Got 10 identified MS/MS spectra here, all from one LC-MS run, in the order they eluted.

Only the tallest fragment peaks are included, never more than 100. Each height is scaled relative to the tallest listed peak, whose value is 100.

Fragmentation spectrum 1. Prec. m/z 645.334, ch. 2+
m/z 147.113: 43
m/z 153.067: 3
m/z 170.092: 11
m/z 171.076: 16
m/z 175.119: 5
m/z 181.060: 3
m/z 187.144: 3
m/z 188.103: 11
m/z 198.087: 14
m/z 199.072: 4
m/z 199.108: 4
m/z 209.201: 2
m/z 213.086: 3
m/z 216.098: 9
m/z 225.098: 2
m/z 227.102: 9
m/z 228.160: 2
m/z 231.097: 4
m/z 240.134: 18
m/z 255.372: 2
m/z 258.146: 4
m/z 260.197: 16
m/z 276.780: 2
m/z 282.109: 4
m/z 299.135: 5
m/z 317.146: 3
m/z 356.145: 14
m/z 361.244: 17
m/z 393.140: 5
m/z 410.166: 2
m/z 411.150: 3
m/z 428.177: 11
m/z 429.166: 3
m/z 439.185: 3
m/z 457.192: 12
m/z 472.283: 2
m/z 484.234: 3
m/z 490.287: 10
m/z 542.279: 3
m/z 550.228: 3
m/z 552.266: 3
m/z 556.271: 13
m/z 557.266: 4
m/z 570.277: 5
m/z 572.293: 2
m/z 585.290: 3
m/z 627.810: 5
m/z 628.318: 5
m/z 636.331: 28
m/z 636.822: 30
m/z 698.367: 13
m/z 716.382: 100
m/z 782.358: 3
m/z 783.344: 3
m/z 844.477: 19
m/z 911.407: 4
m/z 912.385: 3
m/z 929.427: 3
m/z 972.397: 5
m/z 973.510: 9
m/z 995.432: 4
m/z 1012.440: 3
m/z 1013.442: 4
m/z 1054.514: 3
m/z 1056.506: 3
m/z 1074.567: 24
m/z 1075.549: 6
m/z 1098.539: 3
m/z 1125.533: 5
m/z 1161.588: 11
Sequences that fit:
1. QSTEKPEETLK 99%
From protein: A-kinase anchor protein 12 (AKAP12, Q02952)
Taxon: Homo sapiens
Fragment matches: y6 (716.382), y1 (147.113), prec-NH3 2+ (636.822), prec-H2O 2+ (636.331), y9 (1074.567), y7 (844.477), internal EK-H2O (240.134), y3 (361.244), y2 (260.197), b2-H2O (198.087), internal PEE (356.145), b5-H2O (556.271), y6-H2O (698.367), internal PEET (457.192), a2 (188.103), b4-H2O (428.177), y4 (490.287), b2 (216.098), internal PE (227.102), b3-H2O (299.135), internal PEETL (570.277), b10-H2O (1125.533), b9-NH3 (1013.442), b8-H2O (911.407), internal PE-CO (199.108), b2-NH3 (199.072), internal EK (258.146), internal TE (231.097), b7-NH3 (783.344), b4-NH3 (429.166), b3 (317.146), internal TE-H2O (213.086), b8 (929.427), y10-H2O 2+ (572.293)

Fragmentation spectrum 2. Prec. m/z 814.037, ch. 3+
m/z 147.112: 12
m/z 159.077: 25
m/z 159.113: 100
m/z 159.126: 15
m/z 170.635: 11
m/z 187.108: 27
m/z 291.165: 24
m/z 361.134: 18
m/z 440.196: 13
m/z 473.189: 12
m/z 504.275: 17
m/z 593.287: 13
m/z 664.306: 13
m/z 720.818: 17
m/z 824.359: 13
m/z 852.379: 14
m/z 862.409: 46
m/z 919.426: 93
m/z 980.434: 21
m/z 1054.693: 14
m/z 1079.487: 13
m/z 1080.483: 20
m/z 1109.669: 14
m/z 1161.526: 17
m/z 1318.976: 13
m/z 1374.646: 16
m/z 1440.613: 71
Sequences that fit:
1. TGNGGAQSQHQNVNQGPTC(+57.02)NVGSK 90%
From protein: B-cell CLL/lymphoma 9-like protein (BCL9L, Q86UU0)
Taxon: Homo sapiens
Fragment matches: y9 (919.426), y8 (862.409), y4-NH3 2+ (187.108), b2 (159.077), y3 (291.165), y5 (504.275), y11 (1161.526), y13 (1374.646), y6 (664.306), y1 (147.112)

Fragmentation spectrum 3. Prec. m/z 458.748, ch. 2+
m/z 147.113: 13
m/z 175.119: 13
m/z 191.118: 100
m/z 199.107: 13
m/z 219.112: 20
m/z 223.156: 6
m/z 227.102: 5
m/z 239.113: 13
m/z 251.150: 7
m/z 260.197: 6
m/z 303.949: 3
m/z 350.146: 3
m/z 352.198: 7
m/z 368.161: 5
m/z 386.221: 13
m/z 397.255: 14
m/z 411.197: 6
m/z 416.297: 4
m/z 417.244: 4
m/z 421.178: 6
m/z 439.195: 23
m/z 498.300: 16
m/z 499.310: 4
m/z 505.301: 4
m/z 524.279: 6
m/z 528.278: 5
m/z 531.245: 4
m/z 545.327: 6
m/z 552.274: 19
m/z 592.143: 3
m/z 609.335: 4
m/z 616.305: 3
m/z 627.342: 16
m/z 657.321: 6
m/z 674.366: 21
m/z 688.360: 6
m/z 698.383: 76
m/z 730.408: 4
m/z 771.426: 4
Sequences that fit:
1. AFAETHIK 99%
From protein: Leucine-rich PPR motif-containing protein, mitochondrial (LRPPRC, P42704)
Taxon: Homo sapiens
Fragment matches: a2 (191.118), y6 (698.383), internal AETH (439.195), b2 (219.112), y4 (498.300), y5 (627.342), y3 (397.255), internal TH (239.113), y1 (147.113), internal THI (352.198), internal HI (251.150), y2 (260.197), internal HI-CO (223.156), y5-H2O (609.335)

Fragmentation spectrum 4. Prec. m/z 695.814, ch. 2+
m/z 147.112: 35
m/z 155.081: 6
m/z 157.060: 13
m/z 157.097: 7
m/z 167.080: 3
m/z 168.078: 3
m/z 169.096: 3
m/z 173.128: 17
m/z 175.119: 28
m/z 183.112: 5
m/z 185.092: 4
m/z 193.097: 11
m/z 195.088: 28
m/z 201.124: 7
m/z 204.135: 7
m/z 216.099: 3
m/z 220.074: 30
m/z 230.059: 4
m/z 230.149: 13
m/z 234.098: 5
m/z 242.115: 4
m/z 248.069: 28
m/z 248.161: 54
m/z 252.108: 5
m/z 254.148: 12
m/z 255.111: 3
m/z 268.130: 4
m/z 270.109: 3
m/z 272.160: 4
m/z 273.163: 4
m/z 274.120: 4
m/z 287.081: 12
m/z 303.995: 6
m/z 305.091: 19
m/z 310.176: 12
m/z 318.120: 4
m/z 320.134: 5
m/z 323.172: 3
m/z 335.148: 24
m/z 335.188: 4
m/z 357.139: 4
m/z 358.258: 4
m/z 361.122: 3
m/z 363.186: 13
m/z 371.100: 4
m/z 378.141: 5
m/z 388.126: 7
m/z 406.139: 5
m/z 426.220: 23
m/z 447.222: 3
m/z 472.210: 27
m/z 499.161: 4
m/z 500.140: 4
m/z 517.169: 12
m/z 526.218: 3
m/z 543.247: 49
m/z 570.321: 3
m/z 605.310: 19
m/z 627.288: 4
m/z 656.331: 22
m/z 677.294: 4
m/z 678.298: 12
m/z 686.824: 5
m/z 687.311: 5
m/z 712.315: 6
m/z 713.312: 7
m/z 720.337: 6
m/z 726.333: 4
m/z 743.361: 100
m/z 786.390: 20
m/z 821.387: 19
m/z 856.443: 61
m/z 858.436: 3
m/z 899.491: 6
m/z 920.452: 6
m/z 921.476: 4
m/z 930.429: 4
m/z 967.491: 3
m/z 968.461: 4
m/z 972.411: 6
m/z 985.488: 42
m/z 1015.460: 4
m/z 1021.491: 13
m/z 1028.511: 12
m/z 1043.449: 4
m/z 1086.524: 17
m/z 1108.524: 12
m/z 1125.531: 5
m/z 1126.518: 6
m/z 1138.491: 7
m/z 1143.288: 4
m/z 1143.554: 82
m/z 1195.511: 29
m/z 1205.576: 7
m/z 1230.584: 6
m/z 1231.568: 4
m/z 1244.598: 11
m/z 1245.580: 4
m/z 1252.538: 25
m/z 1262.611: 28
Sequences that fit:
1. C(+57.02)SGTELSLAHC(+57.02)R 99%
From protein: Lysyl oxidase homolog 2 (LOXL2, Q9Y4K0)
Taxon: Homo sapiens
Fragment matches: y6 (743.361), y10 (1143.554), y7 (856.443), y4 (543.247), y8 (985.488), a2 (220.074), b2 (248.069), y1 (175.119), y3 (472.210), y2 (335.148), y5 (656.331), b3 (305.091), internal LS-CO (173.128), b5-H2O (517.169), internal SLA-H2O (254.148), b3-H2O (287.081), internal LS (201.124), b4-H2O (388.126), y11 (1230.584), b4 (406.139), internal LS-H2O (183.112), a4 (378.141), y8-NH3 (968.461), b2-H2O (230.059), y2-NH3 (318.120), y6-NH3 (726.333), internal SLA (272.160), y4-NH3 (526.218)

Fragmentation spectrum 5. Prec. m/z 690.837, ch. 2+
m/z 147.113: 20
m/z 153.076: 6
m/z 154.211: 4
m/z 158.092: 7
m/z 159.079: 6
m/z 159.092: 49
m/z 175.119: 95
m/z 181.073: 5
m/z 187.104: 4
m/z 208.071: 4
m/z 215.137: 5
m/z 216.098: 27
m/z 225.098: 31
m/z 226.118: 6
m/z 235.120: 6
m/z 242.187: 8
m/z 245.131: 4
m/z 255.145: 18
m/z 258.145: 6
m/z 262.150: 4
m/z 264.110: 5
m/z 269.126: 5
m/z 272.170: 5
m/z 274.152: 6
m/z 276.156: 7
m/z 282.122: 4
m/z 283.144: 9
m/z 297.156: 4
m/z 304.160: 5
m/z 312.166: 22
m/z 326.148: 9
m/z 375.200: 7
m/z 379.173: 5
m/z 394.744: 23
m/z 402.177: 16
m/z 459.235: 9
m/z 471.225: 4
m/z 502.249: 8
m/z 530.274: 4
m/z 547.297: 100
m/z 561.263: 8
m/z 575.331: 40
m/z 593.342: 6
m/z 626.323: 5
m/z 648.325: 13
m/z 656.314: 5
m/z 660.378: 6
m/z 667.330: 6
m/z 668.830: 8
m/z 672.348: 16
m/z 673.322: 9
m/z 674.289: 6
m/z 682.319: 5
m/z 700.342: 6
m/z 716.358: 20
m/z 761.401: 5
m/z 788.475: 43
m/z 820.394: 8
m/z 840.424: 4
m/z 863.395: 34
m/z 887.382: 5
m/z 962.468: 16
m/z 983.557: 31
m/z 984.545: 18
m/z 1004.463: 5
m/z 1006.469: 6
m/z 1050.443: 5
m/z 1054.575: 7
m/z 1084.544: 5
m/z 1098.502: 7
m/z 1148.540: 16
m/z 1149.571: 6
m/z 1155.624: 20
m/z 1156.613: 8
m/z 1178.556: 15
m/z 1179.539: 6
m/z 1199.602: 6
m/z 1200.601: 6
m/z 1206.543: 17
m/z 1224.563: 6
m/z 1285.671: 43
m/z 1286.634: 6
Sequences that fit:
1. TNWVYRGEAER 99%
From protein: Ephrin type-A receptor 2 (EPHA2, P29317)
Taxon: Homo sapiens
Fragment matches: y1 (175.119), immonium W (159.092), y7-NH3 (863.395), b2 (216.098), b10 (1206.543), y9-NH3 (1148.540), b3 (402.177), y8-NH3 (962.468), a10 (1178.556), b6 (820.394), y5 (561.263), y1-NH3 (158.092), y3 (375.200), b8 (1006.469), y6-NH3 (700.342), prec-NH3 2+ (682.319), y2 (304.160)

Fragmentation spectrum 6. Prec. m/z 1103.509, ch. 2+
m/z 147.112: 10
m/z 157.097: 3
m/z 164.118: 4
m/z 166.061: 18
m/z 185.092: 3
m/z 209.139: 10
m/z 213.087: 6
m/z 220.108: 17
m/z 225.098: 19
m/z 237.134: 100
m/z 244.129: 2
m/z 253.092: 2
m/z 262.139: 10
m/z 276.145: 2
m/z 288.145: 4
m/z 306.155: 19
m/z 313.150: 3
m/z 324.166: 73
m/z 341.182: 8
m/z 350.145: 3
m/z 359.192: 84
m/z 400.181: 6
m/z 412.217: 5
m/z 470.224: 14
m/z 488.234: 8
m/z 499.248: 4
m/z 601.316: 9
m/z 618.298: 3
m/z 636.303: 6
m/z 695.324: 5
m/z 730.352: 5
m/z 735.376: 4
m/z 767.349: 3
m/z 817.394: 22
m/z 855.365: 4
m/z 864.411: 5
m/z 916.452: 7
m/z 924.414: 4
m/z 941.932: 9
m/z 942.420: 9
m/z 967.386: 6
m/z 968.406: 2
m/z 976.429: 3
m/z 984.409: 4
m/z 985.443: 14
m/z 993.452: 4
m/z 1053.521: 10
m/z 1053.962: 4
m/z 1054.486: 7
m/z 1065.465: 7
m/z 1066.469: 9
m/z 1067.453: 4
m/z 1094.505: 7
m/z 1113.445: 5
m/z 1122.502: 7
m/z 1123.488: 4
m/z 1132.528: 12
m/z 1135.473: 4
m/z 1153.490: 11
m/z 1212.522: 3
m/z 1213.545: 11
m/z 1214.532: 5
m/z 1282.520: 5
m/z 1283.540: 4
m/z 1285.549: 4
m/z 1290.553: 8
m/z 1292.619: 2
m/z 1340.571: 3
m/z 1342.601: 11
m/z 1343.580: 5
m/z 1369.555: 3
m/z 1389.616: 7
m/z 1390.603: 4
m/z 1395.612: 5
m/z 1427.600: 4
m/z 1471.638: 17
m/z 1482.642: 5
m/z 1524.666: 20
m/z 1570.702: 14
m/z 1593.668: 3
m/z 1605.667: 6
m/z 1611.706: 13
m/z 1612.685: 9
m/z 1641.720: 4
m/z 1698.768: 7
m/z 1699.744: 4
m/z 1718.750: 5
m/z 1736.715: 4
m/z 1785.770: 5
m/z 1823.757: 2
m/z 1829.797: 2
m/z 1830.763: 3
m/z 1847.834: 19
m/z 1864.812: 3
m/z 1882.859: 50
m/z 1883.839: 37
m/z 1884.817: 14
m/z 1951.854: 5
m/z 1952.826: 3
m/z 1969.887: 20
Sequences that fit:
1. VHSPSGAVEEC(+57.02)HVSELEPDK 99%
From protein: Filamin-B (FLNB, O75369)
Taxon: Homo sapiens
Fragment matches: b2 (237.134), y3 (359.192), b3 (324.166), y17 (1882.859), y7 (817.394), y18 (1969.887), internal HS (225.098), b3-H2O (306.155), b17 (1847.834), y12 (1471.638), y18 2+ (985.443), y13 (1570.702), y4-H2O (470.224), b11 (1153.490), y11 (1342.601), y10 (1213.545), y1 (147.112), y9 (1053.521), y2 (262.139), a2 (209.139), y17 2+ (941.932), y5 (601.316), y3-H2O (341.182), b12 (1290.553), y4 (488.234), prec-H2O 2+ (1094.505), b13 (1389.616), y15 (1698.768), y8 (916.452), internal PD (213.087), b15 (1605.667), b7 (636.303), y16 (1785.770), b16 (1718.750), y6 (730.352), y18-H2O (1951.854), b9 (864.411), b13 2+ (695.324), internal PSGAV (412.217), b11-H2O (1135.473), b10 (993.452), y19 2+ (1053.962), b17 2+ (924.414), b8 (735.376), y14 (1641.720), b7-H2O (618.298), internal SP (185.092), y17-H2O (1864.812), internal PSGA (313.150), y18-H2O 2+ (976.429), y18-NH3 (1952.826), internal SP-CO (157.097), b17-H2O (1829.797), y2-H2O (244.129)

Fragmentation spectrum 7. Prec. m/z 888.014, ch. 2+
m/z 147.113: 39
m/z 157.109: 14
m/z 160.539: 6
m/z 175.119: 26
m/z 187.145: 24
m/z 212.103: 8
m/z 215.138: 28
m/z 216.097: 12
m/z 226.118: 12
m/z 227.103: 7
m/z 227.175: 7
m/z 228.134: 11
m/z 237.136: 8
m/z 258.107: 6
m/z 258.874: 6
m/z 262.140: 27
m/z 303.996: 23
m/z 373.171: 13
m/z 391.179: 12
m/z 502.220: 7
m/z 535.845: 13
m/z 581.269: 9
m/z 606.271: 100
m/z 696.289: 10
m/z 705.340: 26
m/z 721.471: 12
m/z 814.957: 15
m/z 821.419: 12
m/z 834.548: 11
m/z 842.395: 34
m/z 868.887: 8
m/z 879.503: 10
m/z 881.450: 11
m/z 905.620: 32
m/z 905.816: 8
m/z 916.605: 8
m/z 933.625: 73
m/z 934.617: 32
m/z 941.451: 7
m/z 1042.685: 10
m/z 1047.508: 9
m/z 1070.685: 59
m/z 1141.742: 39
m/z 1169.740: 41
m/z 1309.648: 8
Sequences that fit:
1. RPLILQLVHVSQEDK 99%
From protein: Dynamin-1-like protein (DNM1L, O00429)
Taxon: Homo sapiens
Fragment matches: y5 (606.271), b8 (933.625), b9 (1070.685), b10 (1169.740), y1 (147.113), y7 (842.395), y2 (262.140), y6 (705.340), b14 2+ (814.957), b9 2+ (535.845), y3-H2O (373.171), b6 (721.471), internal SQ (216.097), y3 (391.179), b7 (834.548), prec-NH3 2+ (879.503), a9 (1042.685), b8-NH3 (916.605), b2-NH3 (237.136), y8 (941.451), internal LI (227.175), y4-NH3 (502.220), internal QE (258.107)

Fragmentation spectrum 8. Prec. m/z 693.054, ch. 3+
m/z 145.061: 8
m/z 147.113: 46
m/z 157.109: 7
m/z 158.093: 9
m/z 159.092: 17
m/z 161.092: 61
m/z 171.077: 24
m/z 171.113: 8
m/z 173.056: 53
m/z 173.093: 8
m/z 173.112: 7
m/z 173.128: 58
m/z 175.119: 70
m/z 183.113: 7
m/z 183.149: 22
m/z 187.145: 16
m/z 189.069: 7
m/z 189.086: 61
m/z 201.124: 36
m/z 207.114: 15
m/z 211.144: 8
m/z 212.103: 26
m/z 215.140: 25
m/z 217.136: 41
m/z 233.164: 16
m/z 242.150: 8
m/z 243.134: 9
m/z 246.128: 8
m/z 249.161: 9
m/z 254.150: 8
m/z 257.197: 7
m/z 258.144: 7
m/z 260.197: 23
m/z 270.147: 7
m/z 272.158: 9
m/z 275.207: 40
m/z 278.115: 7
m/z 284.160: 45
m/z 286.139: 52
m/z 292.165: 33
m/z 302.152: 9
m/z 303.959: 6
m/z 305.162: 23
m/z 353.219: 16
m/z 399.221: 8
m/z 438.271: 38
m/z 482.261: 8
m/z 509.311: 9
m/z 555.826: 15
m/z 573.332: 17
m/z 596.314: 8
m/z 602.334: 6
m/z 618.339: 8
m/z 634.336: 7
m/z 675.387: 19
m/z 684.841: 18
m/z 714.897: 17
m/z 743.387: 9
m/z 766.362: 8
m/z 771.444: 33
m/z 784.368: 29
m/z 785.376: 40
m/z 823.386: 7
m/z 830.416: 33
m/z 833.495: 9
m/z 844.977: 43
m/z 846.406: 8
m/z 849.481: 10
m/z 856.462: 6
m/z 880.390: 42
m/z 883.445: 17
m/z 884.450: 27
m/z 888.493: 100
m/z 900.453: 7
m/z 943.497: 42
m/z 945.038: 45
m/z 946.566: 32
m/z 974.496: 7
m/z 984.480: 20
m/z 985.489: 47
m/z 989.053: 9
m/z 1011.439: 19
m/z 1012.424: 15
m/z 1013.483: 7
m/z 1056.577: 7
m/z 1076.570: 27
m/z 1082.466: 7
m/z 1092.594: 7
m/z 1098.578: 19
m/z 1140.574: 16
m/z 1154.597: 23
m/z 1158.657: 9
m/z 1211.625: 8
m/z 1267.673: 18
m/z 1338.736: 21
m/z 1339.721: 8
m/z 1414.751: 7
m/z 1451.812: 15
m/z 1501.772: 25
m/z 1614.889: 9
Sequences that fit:
1. TSLSFLNRPDLPNLAYKK 99%
From protein: Palmitoyl-protein thioesterase ABHD10, mitochondrial (ABHD10, Q9NUJ1)
Taxon: Homo sapiens
Fragment matches: y15 2+ (888.493), a2 (161.092), b2 (189.086), y1 (147.113), b3-H2O (284.160), y16 2+ (945.038), y14 2+ (844.977), y2 (275.207), y3 (438.271), y13 2+ (771.444), y8 (946.566), b2-H2O (171.077), y12 2+ (714.897), y7 (833.495), y4 (509.311), y10 (1158.657), y2-H2O (257.197)

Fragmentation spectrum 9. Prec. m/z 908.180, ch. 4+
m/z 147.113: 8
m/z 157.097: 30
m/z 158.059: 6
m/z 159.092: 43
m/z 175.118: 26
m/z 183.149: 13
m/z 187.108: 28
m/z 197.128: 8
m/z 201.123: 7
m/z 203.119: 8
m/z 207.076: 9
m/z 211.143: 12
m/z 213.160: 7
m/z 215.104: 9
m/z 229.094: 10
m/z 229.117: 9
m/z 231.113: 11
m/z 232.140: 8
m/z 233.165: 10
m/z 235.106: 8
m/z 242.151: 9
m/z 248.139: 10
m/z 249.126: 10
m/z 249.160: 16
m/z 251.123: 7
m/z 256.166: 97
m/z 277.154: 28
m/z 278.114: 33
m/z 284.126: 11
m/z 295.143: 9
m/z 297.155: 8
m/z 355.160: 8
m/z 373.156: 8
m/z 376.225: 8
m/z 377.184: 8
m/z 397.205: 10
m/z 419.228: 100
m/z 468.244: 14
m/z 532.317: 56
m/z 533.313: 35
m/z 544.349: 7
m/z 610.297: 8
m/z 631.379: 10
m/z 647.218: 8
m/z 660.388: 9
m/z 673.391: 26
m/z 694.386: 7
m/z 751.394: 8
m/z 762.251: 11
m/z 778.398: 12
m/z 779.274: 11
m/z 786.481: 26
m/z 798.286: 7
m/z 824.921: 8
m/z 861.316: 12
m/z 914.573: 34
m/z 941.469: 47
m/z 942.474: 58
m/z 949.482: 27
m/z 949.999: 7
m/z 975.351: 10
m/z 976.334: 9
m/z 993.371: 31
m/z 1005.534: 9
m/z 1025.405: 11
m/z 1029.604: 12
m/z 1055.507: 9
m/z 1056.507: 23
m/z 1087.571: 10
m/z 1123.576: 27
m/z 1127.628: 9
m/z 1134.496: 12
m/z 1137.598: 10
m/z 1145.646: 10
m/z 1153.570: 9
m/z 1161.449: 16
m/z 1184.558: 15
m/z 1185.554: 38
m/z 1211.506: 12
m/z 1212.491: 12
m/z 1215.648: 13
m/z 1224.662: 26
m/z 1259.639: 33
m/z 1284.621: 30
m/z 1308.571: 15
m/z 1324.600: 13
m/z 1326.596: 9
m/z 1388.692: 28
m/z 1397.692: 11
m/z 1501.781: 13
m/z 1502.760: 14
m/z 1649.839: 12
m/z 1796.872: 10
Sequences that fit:
1. QFGGNC(+57.02)DVDVSFMYLTFFLEDDDKLEQIRK 90%
From protein: Tryptophan--tRNA ligase, cytoplasmic (WARS1, P23381)
Taxon: Homo sapiens
Fragment matches: y7 (914.573), y10 (1259.639), b9 (993.371), y11 (1388.692), y6 (786.481), y5 (673.391), b11-H2O (1161.449), y12 (1501.781), y8 (1029.604), b8-NH3 (861.316), b7-NH3 (762.251), b7 (779.274), b9-H2O (975.351), internal GGN (229.094), a2 (248.139), y16 2+ (1005.534), b9-NH3 (976.334), b6-NH3 (647.218), y12 2+ (751.394), y13 2+ (824.921), y1 (147.113), b4-NH3 (373.156), y4 (544.349)

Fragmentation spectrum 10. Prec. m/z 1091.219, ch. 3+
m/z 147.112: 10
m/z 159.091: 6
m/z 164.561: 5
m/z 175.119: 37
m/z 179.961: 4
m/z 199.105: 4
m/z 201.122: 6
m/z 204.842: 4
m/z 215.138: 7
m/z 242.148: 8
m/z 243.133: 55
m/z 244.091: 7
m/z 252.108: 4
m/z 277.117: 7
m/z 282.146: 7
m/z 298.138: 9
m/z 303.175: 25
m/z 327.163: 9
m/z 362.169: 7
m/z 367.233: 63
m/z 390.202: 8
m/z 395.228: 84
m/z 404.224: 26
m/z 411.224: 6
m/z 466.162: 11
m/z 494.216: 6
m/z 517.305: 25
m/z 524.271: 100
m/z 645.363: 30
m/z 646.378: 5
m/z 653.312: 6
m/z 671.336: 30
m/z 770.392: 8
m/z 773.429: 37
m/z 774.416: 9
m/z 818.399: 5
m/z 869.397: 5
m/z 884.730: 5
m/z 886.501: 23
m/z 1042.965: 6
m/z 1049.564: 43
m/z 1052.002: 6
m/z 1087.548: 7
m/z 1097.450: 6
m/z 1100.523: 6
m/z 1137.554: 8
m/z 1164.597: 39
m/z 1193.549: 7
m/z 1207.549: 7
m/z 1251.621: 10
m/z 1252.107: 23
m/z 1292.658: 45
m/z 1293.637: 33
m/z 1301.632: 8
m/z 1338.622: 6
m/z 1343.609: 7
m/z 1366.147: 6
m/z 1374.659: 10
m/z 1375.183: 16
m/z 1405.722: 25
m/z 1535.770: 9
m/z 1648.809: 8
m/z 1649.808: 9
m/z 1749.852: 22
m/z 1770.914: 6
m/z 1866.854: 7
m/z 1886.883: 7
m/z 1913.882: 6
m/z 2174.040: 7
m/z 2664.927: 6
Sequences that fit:
1. (-17.03)-QGLLEFVDITATNHTNEIQDYLQQLTGAR 99%
From protein: Glutaredoxin-1 (GLRX, P35754)
Taxon: Homo sapiens
Fragment matches: b5 (524.271), b4 (395.228), a4 (367.233), internal LE (243.133), y11 (1292.658), y9 (1049.564), y10 (1164.597), y1 (175.119), y7 (773.429), y6 (645.363), b6 (671.336), y4 (404.224), y3 (303.175), y12 (1405.722), y5 (517.305), y8 (886.501), y15 (1749.852), y22 2+ (1251.621), y24 2+ (1374.659), y14 isotope (1649.808), internal IQ (242.148), internal LEF (390.202), b7 (770.392), y14 (1648.809), y20 2+ (1137.554), internal NE (244.091), internal EF (277.117), b21 2+ (1193.549), b17 (1866.854), internal IT (215.138), b3 (282.146), internal FVD (362.169), y24-NH3 2+ (1366.147), internal NH (252.108)

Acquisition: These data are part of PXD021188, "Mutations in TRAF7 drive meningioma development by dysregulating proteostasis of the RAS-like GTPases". organism=Homo sapiens. Experimental condition: material: primary meningeal cells; extract: tryptic digest, total proteome. The digest was prepared with trypsin. Instrument of acquisition: Q Exactive HF.